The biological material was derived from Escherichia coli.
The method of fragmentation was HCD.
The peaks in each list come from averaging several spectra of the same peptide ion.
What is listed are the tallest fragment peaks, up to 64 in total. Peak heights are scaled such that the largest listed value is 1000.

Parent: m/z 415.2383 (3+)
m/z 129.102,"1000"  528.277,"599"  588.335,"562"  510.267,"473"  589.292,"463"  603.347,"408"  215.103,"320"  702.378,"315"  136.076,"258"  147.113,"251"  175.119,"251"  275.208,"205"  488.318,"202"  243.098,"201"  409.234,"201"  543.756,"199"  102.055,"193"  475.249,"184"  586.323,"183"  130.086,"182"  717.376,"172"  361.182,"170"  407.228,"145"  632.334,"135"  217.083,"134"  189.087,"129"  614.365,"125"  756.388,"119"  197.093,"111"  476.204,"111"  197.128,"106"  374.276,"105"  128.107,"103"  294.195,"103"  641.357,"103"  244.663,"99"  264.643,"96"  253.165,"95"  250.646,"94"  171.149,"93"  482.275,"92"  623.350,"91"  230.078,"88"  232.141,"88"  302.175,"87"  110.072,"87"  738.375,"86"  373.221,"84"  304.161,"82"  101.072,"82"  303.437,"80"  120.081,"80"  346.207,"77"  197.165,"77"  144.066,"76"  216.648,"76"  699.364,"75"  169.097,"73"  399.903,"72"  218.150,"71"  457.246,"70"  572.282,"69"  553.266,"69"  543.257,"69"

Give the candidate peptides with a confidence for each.
1. (cm)-LRAEIDNVKK [0.99]

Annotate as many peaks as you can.
102.055	E immonium
129.102	y1-H2O+
130.086	y1-NH3+
147.113	y1+
244.663	y4++
264.643	b4++
275.208	y2+
302.175	y5++
374.276	y3+
409.234	p-H2O+++
457.246	int DNVK
488.318	y4+
510.267	b4-H2O+
528.277	b4+
586.323	y5-NH3+
603.347	y5+
623.350	b5-H2O+
641.357	b5+
738.375	b6-H2O+
756.388	b6+

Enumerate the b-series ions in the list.
b4, b5 and b6.

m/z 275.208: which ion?
m/z: 275.208 | Ion: y2+ | Description: the last 2 residues (KK), charge 1+

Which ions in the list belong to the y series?
y1, y2, y3, y4 and y5.